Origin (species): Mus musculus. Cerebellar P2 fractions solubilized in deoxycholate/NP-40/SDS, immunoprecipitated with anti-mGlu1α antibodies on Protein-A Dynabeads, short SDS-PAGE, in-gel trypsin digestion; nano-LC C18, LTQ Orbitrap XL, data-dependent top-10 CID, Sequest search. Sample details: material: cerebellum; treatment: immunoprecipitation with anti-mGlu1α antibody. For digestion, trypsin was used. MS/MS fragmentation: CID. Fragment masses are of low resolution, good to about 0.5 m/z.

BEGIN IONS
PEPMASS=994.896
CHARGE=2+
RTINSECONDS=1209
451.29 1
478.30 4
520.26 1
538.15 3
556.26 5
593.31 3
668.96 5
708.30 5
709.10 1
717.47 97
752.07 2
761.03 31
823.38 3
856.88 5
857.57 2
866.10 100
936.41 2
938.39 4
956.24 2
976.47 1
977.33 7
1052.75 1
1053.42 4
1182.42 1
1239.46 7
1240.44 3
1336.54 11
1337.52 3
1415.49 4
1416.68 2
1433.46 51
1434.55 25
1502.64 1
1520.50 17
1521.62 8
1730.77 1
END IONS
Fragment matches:
mz,ion
451.29,b(4)-H2O
478.30,y(4)
556.26,b(5)
593.31,y(5)
668.96,y(12) 2+
708.30,y(6)
709.10,y(6) iso1
717.47,y(13) 2+
761.03,y(14) 2+
823.38,y(7)
856.88,y(16)-H2O 2+
866.10,y(16) 2+
936.41,b(9)
938.39,y(8)
1053.42,y(9)
1182.42,y(10)
1239.46,y(11)
1240.44,y(11) iso1
1336.54,y(12)
1337.52,y(12) iso1
1415.49,y(13)-H2O
1416.68,y(13)-H2O iso1
1433.46,y(13)
1434.55,y(13) iso1
1502.64,y(14)-H2O
1520.50,y(14)
1521.62,y(14) iso1
1730.77,y(16)
Sequences that fit:
#1 EEPISPPGEDDDDDSSER | 0.99
Calculated mass: 1987.7767 Da
Matched intensity: 96%
Cleavages seen: 12 of 17
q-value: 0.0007
Stretches of unproven order: P3-I4, S15-R18